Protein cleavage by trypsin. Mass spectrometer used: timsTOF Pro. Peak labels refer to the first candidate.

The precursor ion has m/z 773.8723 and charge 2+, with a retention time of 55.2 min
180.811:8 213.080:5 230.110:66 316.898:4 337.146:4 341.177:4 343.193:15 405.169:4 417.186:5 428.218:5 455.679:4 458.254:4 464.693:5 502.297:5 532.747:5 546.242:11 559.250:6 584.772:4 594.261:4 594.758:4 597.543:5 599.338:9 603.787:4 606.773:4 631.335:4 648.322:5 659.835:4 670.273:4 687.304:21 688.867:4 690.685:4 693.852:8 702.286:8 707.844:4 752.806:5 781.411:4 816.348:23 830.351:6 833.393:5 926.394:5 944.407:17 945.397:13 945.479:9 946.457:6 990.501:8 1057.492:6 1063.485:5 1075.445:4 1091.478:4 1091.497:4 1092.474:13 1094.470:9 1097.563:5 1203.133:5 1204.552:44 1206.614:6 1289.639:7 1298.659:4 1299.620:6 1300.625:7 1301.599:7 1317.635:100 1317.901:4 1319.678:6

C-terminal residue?
It is asparagine (N).

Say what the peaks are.
b10+ 1317.64, y2+ 230.11, b9+ 1204.55, b6+ 816.35, b5+ 687.30, b7+ 944.41, y3+ 343.19, b8++ 546.24, a10+ 1289.64, b10-NH3+ 1300.63, b4+ 559.25, b10-H2O+ 1299.62, b7-H2O+ 926.39, int. QFLI 502.30, b5-NH3+ 670.27, b11++ 707.84, b9-NH3++ 13C 594.76, b8+ 1091.48, b9-NH3++ 594.26

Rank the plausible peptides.
  DKEWQEQFLIPN | near certain, 99%

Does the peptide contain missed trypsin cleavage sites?
Cleavage was missed after K2, for a total of 1.

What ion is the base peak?
That's b10+ at m/z 1317.635, in other words the first 10 residues (DKEWQEQFLI), charge 1+.

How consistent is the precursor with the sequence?
From the calculated m/z, 773.8805, an error of -10.5 ppm follows.